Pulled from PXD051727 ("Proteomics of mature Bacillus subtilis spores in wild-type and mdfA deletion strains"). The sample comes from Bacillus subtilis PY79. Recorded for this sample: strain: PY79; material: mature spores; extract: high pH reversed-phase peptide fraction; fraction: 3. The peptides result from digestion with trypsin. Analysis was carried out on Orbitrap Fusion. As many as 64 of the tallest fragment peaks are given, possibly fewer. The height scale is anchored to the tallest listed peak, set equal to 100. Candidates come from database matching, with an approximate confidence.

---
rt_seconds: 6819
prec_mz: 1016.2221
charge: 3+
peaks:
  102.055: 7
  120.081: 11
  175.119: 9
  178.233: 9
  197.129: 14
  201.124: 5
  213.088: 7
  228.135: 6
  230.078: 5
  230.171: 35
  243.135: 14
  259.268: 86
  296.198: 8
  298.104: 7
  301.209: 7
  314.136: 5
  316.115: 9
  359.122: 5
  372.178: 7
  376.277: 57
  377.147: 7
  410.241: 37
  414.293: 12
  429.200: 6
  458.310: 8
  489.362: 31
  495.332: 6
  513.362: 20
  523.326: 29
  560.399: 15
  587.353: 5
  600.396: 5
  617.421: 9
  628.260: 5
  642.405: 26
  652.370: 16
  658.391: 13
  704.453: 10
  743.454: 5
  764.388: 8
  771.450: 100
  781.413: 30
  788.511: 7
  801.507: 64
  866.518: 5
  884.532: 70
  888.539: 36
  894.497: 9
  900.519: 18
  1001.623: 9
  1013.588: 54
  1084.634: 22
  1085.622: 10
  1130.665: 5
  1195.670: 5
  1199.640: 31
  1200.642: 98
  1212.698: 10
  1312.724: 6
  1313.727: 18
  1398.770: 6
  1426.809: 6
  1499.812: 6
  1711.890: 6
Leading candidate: [TMT6plex]-ALVEELEADLLIFN[Deamidated]DELSPSQLK[TMT6plex] selected as M+1
Est. probability: 90%
Alternative assignments: n/a
PTMs: a TMT 6/10/11-plex tag on the N-terminus, deamidation on N14 and a TMT 6/10/11-plex tag on K23; Theoretical neutral mass: 3044.6575 Da; Backbone bonds with an ion: 16 of 22; Protein match: GTPase HflX (hflX, P94478); Protein positions: 71-93; Species: Bacillus subtilis; Measured neutral mass: 3045.644 Da (M+1 peak); Stretches of unproven order: E7-D9, L11-D15
Fragment matches: 102.055 (immonium E); 120.081 (immonium F); 201.124 (internal LS); 230.171 (intact tag); 243.135 (internal EL); 298.104 (internal EAD-H2O); 301.209 (b1); 316.115 (internal EAD); 372.178 (internal EEL); 376.277 (y1); 414.293 (b2); 429.200 (internal LEAD); 489.362 (y2); 513.362 (b3); 600.396 (y3-NH3); 617.421 (y3); 642.405 (b4); 704.453 (y4); 743.454 (a5); 771.450 (b5); 801.507 (y5); 866.518 (b6-H2O); 884.532 (b6); 888.539 (y6); 1001.623 (y7); 1130.665 (y8); 1199.640 (b9); 1200.642 (b9 isotope); 1312.724 (b10); 1313.727 (b10 isotope)